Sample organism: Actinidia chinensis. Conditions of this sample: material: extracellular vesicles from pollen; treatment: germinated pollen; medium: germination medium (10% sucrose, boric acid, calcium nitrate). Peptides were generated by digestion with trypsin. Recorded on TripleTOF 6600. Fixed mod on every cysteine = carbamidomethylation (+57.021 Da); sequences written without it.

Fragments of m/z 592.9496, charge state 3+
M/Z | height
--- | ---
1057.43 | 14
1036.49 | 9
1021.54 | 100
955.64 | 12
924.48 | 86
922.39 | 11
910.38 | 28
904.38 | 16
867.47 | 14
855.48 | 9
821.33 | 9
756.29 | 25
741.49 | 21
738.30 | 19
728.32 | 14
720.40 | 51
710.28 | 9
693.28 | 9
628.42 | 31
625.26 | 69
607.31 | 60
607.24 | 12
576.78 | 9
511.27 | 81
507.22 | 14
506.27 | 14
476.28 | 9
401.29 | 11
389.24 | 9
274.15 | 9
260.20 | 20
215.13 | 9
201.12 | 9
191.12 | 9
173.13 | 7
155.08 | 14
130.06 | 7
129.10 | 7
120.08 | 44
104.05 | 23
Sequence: FAGSFDMPGFLMSELK (0.99)
PTMs: none | Precursor error: +0.4 ppm | Intensity explained: 73% | Bond coverage: 9 of 15 | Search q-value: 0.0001 | From protein: Serine hydroxymethyltransferase (CEY00_Acc00145, A0A2R6S042) | Residues: 453-468 | Organism: Actinidia chinensis | Measured neutral mass: 1775.827 Da | Order not shown by the fragments: F1-D6, L15-K16
Fragment matches: y2+ at 260.20, y3+ at 389.24, y4+ at 476.28, y5+ at 607.31, y6+ at 720.40, y7+ at 867.47, y8+ at 924.48, y9+ at 1021.54, y9++ at 511.27, b6+ at 625.26, b7+ at 756.29, b9+ at 910.38, b10+ at 1057.43, y1-H2O+ at 129.10, b6-H2O+ at 607.24, b7-H2O+ at 738.30, a2+ at 191.12, imm(M) at 104.05, imm(F) at 120.08